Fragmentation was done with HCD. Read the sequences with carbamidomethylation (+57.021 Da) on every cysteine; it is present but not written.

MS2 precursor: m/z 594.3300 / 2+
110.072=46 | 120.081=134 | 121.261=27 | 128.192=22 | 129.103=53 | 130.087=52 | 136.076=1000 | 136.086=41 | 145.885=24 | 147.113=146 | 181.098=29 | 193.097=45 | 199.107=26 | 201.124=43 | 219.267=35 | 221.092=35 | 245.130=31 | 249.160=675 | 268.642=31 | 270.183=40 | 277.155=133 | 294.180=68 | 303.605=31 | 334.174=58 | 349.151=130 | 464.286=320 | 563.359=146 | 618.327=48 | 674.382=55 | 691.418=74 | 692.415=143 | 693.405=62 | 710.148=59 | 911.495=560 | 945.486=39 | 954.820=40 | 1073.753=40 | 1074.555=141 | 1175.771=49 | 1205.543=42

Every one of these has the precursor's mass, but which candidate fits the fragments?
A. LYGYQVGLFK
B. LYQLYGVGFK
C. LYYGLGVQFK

Candidate A.

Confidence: 0.90
Assigned peaks: 120.081 -> imm. F; 129.103 -> y1-H2O; 130.087 -> y1-NH3; 136.076 -> imm. Y; 147.113 -> y1; 193.097 -> internal YG-CO; 221.092 -> internal YG; 249.160 -> a2; 270.183 -> internal VGL; 277.155 -> b2; 294.180 -> y2; 334.174 -> b3; 349.151 -> internal GYQ; 464.286 -> y4; 563.359 -> y5; 674.382 -> y6-NH3; 691.418 -> y6; 911.495 -> y8; 1074.555 -> y9